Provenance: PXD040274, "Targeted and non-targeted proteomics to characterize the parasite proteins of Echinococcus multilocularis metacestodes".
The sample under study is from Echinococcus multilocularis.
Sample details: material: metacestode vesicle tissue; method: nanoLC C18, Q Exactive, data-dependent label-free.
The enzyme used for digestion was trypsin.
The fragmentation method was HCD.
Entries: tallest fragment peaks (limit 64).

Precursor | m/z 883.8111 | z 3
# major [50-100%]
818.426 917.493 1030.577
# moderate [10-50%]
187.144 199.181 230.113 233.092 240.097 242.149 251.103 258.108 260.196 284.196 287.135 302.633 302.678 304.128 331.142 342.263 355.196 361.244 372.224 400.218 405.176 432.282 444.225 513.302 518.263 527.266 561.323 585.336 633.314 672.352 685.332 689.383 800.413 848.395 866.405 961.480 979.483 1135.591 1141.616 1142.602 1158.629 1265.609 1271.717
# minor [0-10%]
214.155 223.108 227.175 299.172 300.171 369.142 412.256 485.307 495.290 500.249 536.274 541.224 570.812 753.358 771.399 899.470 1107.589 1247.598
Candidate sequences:
  YSATLC(cam)GLITQGLLQLVEQEATIK | 99%
Mods: carbamidomethylation on C6; Formula: C117H197N29O38S; Calculated mass: 2648.4095 Da; Precursor mass error: +0.7 ppm; Intensity explained: 74%; Protein: Vacuolar proton pump subunit E (EmuJ_001118800, A0A068YF61); Measured neutral mass: 2648.411 Da; Order taken from the database: Y1-S2, A3-L5, C6-L8, T10-G12, I23-K24
Marked peaks:
internal LI-CO 199.181
internal LQ-CO 214.155
a2 223.108
internal LI 227.175
internal TQ 230.113
b2-H2O 233.092
internal EQ-H2O 240.097
internal LQ 242.149
b2 251.103
internal EQ 258.108
y2 260.196
internal GLI 284.196
internal TQG 287.135
internal QGL 299.172
b3-H2O 304.128
internal LC(cam)G 331.142
y3 361.244
internal ITQG 400.218
b4-H2O 405.176
internal QGLL 412.256
y4 432.282
internal LC(cam)GL 444.225
b5-H2O 518.263
b5 536.274
y5 561.323
y10-H2O 2+ 570.812
y6-NH3 672.352
y6 689.383
y7-H2O 800.413
y7 818.426
b8-H2O 848.395
b8 866.405
y8-H2O 899.470
y8 917.493
b9-H2O 961.480
b9 979.483
y9 1030.577
y10-NH3 1141.616
y10 1158.629
b12-H2O 1247.598
b12 1265.609
y11 1271.717